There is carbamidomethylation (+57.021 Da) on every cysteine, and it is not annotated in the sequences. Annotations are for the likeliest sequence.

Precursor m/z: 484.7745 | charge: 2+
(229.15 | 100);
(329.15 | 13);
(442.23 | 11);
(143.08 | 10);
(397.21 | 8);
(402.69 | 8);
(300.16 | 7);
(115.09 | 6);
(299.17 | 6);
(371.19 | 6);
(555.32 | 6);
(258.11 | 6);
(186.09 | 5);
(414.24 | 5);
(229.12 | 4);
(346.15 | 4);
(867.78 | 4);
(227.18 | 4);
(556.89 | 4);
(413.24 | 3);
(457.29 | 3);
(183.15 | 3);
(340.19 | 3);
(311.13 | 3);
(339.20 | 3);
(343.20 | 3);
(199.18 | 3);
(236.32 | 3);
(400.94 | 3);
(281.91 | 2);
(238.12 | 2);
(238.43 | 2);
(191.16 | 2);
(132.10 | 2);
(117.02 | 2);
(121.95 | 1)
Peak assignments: 132.10 is y1 +L, 229.15 is y2 +P, 414.24 is y4 +GQ, 143.08 is b2 +AA, 329.15 is b4 +AD, 442.23 is b5 +L, 555.32 is b6 +L, 339.20 is y3-H2O, 340.19 is y3-NH3, 397.21 is y4-NH3, 311.13 is b4-H2O, 115.09 is a2, 186.09 is int GQ, 199.18 is int LL-CO, 227.18 is int LL, 229.12 is int DL, 258.11 is int AAD, 299.17 is int LGQ, 300.16 is int ADL, 371.19 is int AADL, 413.24 is int ADLL
Potential peptides:
  AAADLLGQPL (prob. 99%)
Mods: none
Theoretical neutral mass: 967.5338 Da
Precursor error: +0.6 ppm
Share of listed intensity explained: 82%

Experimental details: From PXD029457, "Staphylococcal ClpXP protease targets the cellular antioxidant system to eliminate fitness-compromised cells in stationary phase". The sample derives from Staphylococcus aureus. Proteins were subjected to digestion with trypsin. Instrument = Orbitrap Fusion Lumos.